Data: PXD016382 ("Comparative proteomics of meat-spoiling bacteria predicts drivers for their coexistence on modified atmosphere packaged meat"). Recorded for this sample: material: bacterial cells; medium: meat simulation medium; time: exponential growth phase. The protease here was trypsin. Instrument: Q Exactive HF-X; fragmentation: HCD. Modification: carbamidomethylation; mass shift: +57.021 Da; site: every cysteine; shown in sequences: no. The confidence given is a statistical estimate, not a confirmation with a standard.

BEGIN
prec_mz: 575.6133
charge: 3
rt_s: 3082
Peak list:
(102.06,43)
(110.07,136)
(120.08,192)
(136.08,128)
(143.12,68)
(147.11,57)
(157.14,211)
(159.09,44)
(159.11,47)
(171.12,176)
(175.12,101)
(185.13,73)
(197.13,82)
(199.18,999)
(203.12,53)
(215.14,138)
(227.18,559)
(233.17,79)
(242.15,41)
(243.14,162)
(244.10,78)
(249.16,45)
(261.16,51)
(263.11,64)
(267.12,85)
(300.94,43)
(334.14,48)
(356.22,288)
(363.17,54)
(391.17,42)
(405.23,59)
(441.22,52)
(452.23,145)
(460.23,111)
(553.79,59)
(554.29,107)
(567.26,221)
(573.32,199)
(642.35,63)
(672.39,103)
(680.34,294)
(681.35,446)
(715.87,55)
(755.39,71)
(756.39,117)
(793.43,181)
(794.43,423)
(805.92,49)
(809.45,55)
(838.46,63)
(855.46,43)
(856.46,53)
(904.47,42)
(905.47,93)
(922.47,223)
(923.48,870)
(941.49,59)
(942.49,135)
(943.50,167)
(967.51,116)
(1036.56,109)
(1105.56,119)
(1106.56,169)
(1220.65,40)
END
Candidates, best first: {"M[+15.9949]FEDYLTHVIGNNR": "90%"}
Mods: oxidation on M1; Elemental formula: C75H113N21O24S; Matched intensity: 14%; Bond coverage: 6 of 13; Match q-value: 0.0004; Measured neutral mass: 1723.818 Da; Order not fixed by the main ion series: M1-F2, E3-T7, G11-N13
Labelled peaks: 175.12 -> y1, 460.23 -> y4, 573.32 -> y5, 672.39 -> y6, 809.45 -> y7, 405.23 -> y7++, 715.87 -> y12++, 267.12 -> a2, 102.06 -> Imm-E, 110.07 -> Imm-H, 120.08 -> Imm-F, 136.08 -> Imm-Y
Probable co-eluting peptide: LLEIIDNYR (2+), giving 227.18 -> b2, 356.22 -> b3, 452.23 -> y3, 567.26 -> y4, 680.34 -> y5, 793.43 -> y6, 922.47 -> y7